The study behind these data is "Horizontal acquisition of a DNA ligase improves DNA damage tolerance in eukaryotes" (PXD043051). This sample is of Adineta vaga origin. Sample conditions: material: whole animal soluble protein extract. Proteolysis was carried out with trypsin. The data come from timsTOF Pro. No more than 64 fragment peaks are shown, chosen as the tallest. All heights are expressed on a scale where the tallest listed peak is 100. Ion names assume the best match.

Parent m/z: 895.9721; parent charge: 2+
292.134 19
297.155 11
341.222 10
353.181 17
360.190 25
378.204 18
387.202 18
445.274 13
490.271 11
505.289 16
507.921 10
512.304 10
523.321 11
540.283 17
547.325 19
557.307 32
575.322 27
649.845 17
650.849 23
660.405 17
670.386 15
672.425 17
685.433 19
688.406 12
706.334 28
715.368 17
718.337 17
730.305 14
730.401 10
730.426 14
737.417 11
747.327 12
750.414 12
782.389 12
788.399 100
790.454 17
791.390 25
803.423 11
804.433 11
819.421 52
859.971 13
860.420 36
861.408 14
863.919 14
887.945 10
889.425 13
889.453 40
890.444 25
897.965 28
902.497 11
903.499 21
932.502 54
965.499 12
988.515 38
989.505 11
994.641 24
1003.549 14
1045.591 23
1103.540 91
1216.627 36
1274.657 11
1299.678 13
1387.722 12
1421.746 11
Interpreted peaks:
292.134 → b3
387.202 → b4-18
505.289 → y4
547.325 → a6
557.307 → b6-18
575.322 → b6
670.386 → b7-18
688.406 → b7
750.414 → y14^2
788.399 → y7
803.423 → b8
889.453 → y8
902.497 → b9
988.515 → y9
1003.549 → b10
1103.540 → y10
1216.627 → y11
Call: GFSIGLIDVTPGENLMK, probability 90%
Share of listed intensity explained: 38%; Backbone bonds with an ion: 7 of 16; Measured neutral mass: 1789.930 Da; Order not shown by the fragments: G1-S3, I4-L6, P11-E13, N14-K17